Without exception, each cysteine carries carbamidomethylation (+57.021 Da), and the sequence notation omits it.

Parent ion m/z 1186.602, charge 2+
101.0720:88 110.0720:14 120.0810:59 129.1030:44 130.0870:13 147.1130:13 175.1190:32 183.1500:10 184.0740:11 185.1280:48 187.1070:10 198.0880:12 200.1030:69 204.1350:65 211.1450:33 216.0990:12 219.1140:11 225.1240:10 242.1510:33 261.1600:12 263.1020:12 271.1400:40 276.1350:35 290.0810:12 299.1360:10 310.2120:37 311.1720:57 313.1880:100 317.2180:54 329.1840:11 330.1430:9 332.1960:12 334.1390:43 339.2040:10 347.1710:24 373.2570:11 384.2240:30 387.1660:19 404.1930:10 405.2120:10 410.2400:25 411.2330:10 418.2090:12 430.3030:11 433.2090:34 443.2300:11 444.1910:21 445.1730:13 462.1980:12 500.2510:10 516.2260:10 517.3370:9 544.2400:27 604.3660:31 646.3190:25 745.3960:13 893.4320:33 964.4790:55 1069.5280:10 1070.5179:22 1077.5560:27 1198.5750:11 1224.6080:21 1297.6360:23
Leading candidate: IAQAFDVFQQFLACESSLLGK
P(correct): 0.99
Modifications: only the fixed ones
Share of listed intensity explained: 58%
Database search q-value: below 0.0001
Protein match: Karyopherin Kap123 (NCU05650, Q7S610)
Position in protein: 227-247
Taxon: Neurospora crassa
Measured neutral mass: 2371.189 Da
Residues the ladder does not order: I1-A2, F5-D6, F8-Q10, C14-E15
Peaks accounted for: 101.07 -> Imm-Q | 120.08 -> Imm-F | 129.10 -> y1-H2O | 130.09 -> y1-NH3 | 147.11 -> y1 | 185.13 -> b2 | 187.11 -> y2-NH3 | 204.14 -> y2 | 271.14 -> int. AQA | 313.19 -> b3 | 317.22 -> y3 | 332.20 -> int. FLA | 334.14 -> int. AFD | 347.17 -> int. QAF | 384.22 -> b4 | 404.19 -> int. FQQ | 418.21 -> int. AQAF | 430.30 -> y4 | 433.21 -> int. AFDV | 462.20 -> int. QAFD | 517.34 -> y5 | 604.37 -> y6 | 646.32 -> b6 | 745.40 -> b7 | 893.43 -> y8 | 964.48 -> y9 | 1077.56 -> y10 | 1224.61 -> y11

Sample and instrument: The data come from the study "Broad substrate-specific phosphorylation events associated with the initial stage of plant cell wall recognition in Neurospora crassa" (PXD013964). Taxon: Neurospora crassa. The proteins had been digested by trypsin. Spectrometer: Q Exactive.